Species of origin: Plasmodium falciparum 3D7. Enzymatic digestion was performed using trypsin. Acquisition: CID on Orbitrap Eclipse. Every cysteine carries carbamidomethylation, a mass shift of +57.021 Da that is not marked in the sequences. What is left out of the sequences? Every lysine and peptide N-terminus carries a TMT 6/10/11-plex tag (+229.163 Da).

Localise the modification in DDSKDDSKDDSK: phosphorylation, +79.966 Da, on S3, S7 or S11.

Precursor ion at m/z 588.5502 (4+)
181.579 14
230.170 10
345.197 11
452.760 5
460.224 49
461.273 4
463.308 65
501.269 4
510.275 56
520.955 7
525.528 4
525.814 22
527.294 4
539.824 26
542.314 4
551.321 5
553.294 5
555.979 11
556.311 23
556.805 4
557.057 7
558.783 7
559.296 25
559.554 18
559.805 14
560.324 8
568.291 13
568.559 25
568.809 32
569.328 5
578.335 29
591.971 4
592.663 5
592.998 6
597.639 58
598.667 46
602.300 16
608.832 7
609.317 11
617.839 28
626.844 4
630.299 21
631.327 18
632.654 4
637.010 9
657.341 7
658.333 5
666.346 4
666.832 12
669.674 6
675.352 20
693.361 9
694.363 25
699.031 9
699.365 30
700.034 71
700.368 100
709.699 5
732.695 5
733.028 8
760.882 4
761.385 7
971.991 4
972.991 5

Modification site S7, peptide DDSKDDS(+79.97)KDDSK. b5^2+ at 510.275, y6^2+ at 609.317 and y7^2+ at 666.832 can be explained by S7 but not by S3. y2 at 463.308, y5^2+ at 525.814 and y3 at 578.335: consistent with S7, not with S11.

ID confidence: very likely, 95%
Other candidates: DDS(+79.97)KDDSKDDSK (long shot, 5%)
Marked peaks under the best match: 230.170 tag ion, 345.197 b1, 452.760 b4^2+, 460.224 b2, 463.308 y2, 501.269 b5-H2O^2+, 510.275 b5^2+, 525.814 y5^2+, 558.783 b6-H2O^2+, 560.324 y3-H2O, 578.335 y3, 602.300 b7-H3PO4^2+, 609.317 y6^2+, 617.839 y7-H3PO4^2+, 630.299 b10^3+, 631.327 y10^3+, 666.832 y7^2+, 669.674 y11^3+, 675.352 y4-H2O, 693.361 y4